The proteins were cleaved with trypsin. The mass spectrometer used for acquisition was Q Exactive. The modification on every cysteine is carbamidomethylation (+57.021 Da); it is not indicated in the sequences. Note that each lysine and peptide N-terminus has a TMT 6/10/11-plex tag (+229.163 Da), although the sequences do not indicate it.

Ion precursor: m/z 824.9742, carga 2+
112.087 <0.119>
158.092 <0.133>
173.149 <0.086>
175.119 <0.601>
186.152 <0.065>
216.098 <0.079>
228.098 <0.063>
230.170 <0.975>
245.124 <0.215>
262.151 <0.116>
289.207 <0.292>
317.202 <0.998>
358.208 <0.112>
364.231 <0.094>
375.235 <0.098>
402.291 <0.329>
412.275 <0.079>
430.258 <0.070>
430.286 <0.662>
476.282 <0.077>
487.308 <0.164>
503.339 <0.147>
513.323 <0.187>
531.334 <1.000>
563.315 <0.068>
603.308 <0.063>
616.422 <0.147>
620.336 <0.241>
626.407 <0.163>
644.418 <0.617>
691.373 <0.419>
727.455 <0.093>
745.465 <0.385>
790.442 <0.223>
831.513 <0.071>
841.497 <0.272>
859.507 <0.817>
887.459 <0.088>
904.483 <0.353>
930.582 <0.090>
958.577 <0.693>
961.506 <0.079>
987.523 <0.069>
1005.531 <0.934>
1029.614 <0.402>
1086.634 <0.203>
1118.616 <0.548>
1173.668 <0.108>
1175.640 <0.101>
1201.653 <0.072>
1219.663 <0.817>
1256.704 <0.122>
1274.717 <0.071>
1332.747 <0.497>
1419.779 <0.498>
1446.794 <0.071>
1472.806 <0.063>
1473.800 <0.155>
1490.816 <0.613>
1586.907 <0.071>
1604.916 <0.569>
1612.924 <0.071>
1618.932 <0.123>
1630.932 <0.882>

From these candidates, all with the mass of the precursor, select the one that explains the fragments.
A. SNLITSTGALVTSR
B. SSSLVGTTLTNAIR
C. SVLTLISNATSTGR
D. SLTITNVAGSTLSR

Answer: D (SLTITNVAGSTLSR).

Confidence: 99%
Peak assignments:
531.334 → b3
317.202 → b1
230.170 → whole tag
1005.531 → y10
859.507 → b6
1219.663 → y12
958.577 → b7
430.286 → b2
644.418 → b4
175.119 → y1
1118.616 → y11
1332.747 → y13
691.373 → y7
1029.614 → b8
745.465 → b5
904.483 → y9
402.291 → a2
289.207 → a1
841.497 → b6-H2O
620.336 → y6
790.442 → y8
245.124 → y2-NH3
1086.634 → b9
513.323 → b3-H2O
626.407 → b4-H2O
503.339 → a3
616.422 → a4
158.092 → y1-NH3
1256.704 → b11-H2O
112.087 → imm. R-NH3
262.151 → y2
358.208 → y3-NH3
1173.668 → b10
375.235 → y3
727.455 → b5-H2O
930.582 → a7
887.459 → y9-NH3
216.098 → internal TN
412.275 → b2-H2O
476.282 → y4
1201.653 → y12-H2O
1274.717 → b11
831.513 → a6
987.523 → y10-H2O
563.315 → y5
603.308 → y6-NH3